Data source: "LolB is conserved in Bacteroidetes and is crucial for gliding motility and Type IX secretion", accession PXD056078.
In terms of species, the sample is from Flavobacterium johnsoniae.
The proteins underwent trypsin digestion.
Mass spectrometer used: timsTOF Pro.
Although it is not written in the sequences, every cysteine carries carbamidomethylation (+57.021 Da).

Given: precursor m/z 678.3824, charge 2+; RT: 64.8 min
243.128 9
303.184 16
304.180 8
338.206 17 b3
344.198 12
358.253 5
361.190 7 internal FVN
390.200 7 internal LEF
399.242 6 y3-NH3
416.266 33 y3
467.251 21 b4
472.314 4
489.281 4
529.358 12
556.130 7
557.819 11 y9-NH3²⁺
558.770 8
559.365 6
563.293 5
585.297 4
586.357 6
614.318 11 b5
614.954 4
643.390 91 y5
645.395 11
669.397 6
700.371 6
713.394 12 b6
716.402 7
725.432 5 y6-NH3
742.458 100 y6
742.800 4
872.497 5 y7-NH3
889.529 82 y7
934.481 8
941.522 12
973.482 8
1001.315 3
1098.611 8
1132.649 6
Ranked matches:
  (pyro)-QILEFVNIIQR	very likely, 90%
Modified residues: cyclisation to pyroglutamate on the N-terminus; Calculated mass: 1354.7609 Da; Precursor mass error: -7.8 ppm; Matched intensity: 68%; Cleavages seen: 5 of 10; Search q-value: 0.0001; Observed mass: 1354.750 Da; Stretches of unproven order: Q1-L3, N7-I8, I9-R11